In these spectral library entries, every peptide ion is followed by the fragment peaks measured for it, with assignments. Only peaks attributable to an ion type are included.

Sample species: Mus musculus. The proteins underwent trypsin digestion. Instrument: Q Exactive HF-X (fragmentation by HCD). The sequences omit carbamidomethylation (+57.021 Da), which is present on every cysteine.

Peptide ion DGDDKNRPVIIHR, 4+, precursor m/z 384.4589
110.071 431 immonium H
145.061 285 a2
158.092 207 y1-NH3
173.057 223 b2
175.119 999 y1
312.178 760 y2
355.699 532 y12⁴⁺
355.952 264 y12⁴⁺+i
416.581 338 y10³⁺
425.262 472 y3
454.928 169 y11³⁺
473.933 297 y12³⁺
499.236 263 b9²⁺
502.809 519 y8²⁺
Posterior probability: 99%

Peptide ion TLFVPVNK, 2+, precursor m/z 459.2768
120.081 621 immonium F
129.103 239 y1-H2O
130.086 89 y1-NH3
147.113 131 y1
187.145 999 a2
197.129 108 b2-H2O
215.139 378 b2
261.157 186 y2
311.172 70 internal PVN
457.278 637 y4
556.347 110 y5
703.416 219 y6
Posterior probability: 99%

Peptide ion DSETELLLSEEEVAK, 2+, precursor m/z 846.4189
102.056 218 immonium E
129.103 281 y1-H2O
130.087 94 y1-NH3
147.113 226 y1
175.072 73 a2
185.056 116 b2-H2O
201.124 183 y2-NH3
203.066 119 b2
213.087 118 internal ET-H2O
218.151 193 y2
227.176 124 internal LL
231.098 230 internal ET
259.093 110 internal EE
314.099 232 b3-H2O
317.220 159 y3
332.109 155 b3
344.183 138 internal TEL
415.147 253 b4-H2O
433.158 164 b4
446.262 109 y4
475.168 76 internal SEEE
544.190 329 b5-H2O
562.197 226 b5
575.308 150 y5
657.274 210 b6-H2O
675.285 313 b6
687.319 77 y6-NH3
704.348 224 y6
770.356 157 b7-H2O
788.365 208 b7
791.379 999 y7
837.411 108 prec-H2O²⁺
904.462 992 y8
988.494 70 b9
1017.549 718 y9
1130.634 446 y10
1259.673 195 y11
1360.715 105 y12
Posterior probability: 99%